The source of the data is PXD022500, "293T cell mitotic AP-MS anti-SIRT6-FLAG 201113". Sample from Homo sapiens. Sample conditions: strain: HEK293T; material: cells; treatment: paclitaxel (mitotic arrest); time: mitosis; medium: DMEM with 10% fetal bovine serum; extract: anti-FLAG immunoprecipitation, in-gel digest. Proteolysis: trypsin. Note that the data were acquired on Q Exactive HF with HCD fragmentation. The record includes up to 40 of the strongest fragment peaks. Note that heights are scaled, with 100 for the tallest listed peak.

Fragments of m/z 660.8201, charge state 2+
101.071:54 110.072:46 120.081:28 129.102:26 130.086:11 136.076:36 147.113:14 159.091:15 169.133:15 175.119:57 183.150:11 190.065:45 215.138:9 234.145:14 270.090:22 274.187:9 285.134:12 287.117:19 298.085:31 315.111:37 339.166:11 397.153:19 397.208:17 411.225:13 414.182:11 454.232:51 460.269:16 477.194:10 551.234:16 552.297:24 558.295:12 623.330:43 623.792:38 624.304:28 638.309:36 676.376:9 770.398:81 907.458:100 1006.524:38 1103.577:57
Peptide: (cam)-C(cam)PVHFYWVR 90%
Elemental formula: C63H85N17O13S
Mass error: +1.7 ppm
Matched intensity: 65%
Protein: Large ribosomal subunit protein mL65 (MRPS30, Q9NP92)
Location: 204-212
Observed mass: 1319.626 Da
Interpreted peaks: Imm-H (110.07); Imm-F (120.08); Imm-Y (136.08); Imm-W (159.09); y(1) (175.12); a(1) (190.07); y(2) (274.19); internal HF (285.13); a(2) (287.12); b(2) (315.11); b(3) (414.18); y(6)++ (454.23); y(3) (460.27); b(4) (551.23); y(8)++ (552.30); y(4) (623.33); y(5) (770.40); y(6) (907.46); y(7) (1006.52); y(8) (1103.58)